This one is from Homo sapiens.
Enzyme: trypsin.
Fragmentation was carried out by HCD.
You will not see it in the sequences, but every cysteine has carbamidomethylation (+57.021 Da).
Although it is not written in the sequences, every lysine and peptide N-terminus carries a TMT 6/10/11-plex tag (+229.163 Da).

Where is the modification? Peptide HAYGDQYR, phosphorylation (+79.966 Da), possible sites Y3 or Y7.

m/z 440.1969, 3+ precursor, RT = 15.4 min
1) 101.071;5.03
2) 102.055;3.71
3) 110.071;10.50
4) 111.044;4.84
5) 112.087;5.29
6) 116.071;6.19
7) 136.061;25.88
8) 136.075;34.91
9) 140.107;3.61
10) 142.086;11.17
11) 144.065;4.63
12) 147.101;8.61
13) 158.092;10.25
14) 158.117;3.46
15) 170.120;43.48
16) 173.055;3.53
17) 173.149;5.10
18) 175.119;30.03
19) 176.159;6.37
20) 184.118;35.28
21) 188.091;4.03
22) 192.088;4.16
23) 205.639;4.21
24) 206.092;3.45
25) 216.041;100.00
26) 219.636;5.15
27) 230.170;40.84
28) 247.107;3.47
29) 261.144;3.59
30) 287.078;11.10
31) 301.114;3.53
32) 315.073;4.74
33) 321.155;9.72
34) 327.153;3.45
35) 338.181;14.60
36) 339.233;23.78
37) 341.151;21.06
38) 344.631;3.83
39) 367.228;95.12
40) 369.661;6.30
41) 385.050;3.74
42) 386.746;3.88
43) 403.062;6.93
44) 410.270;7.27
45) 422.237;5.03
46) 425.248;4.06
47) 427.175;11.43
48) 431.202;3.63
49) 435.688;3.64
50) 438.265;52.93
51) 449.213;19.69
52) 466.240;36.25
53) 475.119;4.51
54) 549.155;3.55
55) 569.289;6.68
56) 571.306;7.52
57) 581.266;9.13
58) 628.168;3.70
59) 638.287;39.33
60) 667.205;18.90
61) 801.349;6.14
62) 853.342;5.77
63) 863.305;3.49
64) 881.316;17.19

On the basis of b3^2 at 341.151, y3 at 466.240 and y5 at 638.287, the site that fits is Y3, not Y7. The modified site is Y3, giving HAY[Phospho]GDQYR.

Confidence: 99%
Fragment annotation: y1 +R 175.119 | y2 +Y 338.181 | y3 +Q 466.240 | y4 +D 581.266 | y5 +G 638.287 | y6 +Y[Phospho] 881.316 | b1 +H 367.228 | b1^2 184.118 | b2 +A 438.265 | b2^2 219.636 | b3^2 +Y[Phospho] 341.151 | b4^2 +G 369.661 | b5 +D 853.342 | b5^2 427.175 | y1-17 158.092 | y2-17 321.155 | y3-17 449.213 | y6-18 863.305 | a1 339.233 | a2 410.270 | internal GD 173.055 | internal AY[Phospho]-28 287.078 | internal GDQ 301.114 | internal AY[Phospho] 315.073 | imm Q 101.071 | imm H 110.071 | imm R-17 112.087 | imm Y 136.075 | imm Y(ph) 216.041 | cleaved tag 230.170